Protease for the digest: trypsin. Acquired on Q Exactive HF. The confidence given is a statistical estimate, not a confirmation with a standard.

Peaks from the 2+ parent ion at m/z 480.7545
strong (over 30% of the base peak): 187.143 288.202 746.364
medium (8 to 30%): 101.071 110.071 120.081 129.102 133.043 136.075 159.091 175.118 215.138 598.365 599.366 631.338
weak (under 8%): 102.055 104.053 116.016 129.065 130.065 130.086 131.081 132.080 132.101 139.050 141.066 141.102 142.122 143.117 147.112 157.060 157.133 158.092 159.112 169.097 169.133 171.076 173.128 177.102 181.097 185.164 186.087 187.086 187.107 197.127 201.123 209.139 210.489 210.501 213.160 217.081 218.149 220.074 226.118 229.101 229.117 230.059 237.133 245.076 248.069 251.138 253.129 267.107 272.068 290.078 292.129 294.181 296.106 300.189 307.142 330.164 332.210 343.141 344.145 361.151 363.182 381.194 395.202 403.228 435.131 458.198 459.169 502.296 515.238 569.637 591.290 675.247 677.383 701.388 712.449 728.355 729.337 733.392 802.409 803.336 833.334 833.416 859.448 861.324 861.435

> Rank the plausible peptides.
TLDEVDLR [99%]

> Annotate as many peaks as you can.
175.118 (y1); 288.202 (y2); 403.228 (y3); 502.296 (y4); 631.338 (y5); 746.364 (y6); 859.448 (y7); 215.138 (b2); 330.164 (b3); 158.092 (y1-17); 728.355 (y6-18); 729.337 (y6-17); 197.127 (b2-18); 187.143 (a2); 201.123 (int(LD-28)); 217.081 (int(DE-28)); 229.117 (int(LD)); 245.076 (int(DE)); 344.145 (int(DEV)); 459.169 (int(DEVD)); 102.055 (E immonium)

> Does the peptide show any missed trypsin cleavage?
It has none.

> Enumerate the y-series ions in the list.
y1, y2, y3, y4, y5, y6 and y7.